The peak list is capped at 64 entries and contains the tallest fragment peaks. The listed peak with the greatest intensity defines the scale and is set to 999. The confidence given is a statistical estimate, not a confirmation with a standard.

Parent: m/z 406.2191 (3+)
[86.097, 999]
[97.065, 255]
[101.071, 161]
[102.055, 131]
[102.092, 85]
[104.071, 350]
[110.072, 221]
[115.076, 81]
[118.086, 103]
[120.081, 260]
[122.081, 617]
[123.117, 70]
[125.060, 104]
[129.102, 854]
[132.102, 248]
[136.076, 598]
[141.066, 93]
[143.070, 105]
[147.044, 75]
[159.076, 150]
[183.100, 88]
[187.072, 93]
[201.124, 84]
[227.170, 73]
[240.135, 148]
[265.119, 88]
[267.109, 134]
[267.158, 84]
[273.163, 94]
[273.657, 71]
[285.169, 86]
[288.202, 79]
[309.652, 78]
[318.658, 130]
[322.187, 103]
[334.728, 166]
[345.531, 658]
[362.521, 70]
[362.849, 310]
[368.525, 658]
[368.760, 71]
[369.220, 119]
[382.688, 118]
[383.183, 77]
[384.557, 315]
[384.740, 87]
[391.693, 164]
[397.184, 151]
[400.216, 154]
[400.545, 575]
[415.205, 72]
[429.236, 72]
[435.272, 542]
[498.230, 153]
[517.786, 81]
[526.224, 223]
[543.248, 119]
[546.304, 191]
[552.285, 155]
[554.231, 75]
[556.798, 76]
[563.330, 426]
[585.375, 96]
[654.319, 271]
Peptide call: (pyro)-QEREKQFRL
Conf.: 0.99
Alternatives: none
Modified residues: cyclisation to pyroglutamate on the N-terminus | Theoretical neutral mass: 1215.6360 Da | Mass error: -0.5 ppm | Intensity explained: 39% | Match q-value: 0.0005 | Source protein: Rho guanine nucleotide exchange factor 18 (ARHGEF18, Q6ZSZ5) | Residues: 1021-1029 | Observed mass: 1215.635 Da | Residues whose order the peaks leave open: Q1-R3
Assignments:
86.097,L/I immonium
101.071,Q immonium
102.055,E immonium
120.081,F immonium
132.102,y1
273.657,y4-NH3²⁺
288.202,y2
318.658,b5-H2O²⁺
382.688,b6-H2O²⁺
383.183,b6-NH3²⁺
391.693,b6²⁺
397.184,b3
400.216,precursor-H2O³⁺
400.545,precursor-NH3³⁺
435.272,y3
498.230,a4
526.224,b4
546.304,y4-NH3
563.330,y4
654.319,b5

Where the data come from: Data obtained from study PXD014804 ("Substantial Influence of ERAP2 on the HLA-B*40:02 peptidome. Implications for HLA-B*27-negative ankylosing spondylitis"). Species sampled: Homo sapiens. The sample: strain: HMy2.C1R transfected with HLA-B*40:02; material: B lymphoblastoid cells; extract: HLA class I-bound peptides (W6/32 immunoaffinity, acid elution). Enzyme: none (no digestion step). Mass spectrometer: Q Exactive. Fragmentation method: HCD.